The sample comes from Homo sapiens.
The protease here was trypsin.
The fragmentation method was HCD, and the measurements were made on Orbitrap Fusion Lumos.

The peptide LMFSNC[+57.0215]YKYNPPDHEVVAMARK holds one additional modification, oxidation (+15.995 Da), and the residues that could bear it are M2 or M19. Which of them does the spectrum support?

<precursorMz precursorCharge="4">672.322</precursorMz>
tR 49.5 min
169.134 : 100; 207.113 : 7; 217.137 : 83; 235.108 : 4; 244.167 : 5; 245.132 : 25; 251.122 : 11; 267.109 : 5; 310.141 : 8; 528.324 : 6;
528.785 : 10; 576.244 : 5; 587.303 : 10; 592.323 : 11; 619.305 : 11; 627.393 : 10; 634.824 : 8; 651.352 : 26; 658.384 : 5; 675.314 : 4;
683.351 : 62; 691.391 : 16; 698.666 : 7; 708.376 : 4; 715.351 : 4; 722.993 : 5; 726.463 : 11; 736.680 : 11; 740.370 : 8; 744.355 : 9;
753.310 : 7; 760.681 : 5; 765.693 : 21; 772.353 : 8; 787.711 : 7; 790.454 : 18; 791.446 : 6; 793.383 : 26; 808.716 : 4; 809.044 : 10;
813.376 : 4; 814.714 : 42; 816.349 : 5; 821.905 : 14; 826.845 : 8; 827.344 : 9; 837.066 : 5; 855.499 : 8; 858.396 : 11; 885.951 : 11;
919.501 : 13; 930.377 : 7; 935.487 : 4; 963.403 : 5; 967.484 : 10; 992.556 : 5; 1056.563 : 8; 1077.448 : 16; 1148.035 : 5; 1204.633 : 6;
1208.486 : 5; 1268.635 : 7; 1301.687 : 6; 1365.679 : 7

With the modification on M19 there is a fit to b2 at 245.132, y12(2+) at 683.351 and y20(3+) at 814.714; with it on M2 there is not. M19 is the site: LMFSNC[+57.0215]YKYNPPDHEVVAM[+15.9949]ARK.

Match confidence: almost certain
Peak assignments: 207.113 int. FS-28, 217.137 a2, 235.108 int. FS, 245.132 b2, 267.109 int. HE, 310.141 int. PPD, 528.324 y5-64, 528.785 y9(2+), 576.244 b5-17, 592.323 y5, 627.393 y6-64, 634.824 y11(2+), 651.352 y12-64(2+), 683.351 y12(2+), 691.391 y6, 698.666 y17(3+), 708.376 y13-64(2+), 726.463 y7-64, 736.680 y18(3+), 740.370 y13(2+), 753.310 b6, 765.693 y19(3+), 790.454 y7, 814.714 y20(3+), 821.905 y14(2+), 855.499 y8-64, 858.396 y21(3+), 885.951 y15(2+), 919.501 y8, 935.487 y16-64(2+), 967.484 y16(2+), 1056.563 y9, 1148.035 y19(2+), 1268.635 y11, 1301.687 y12-64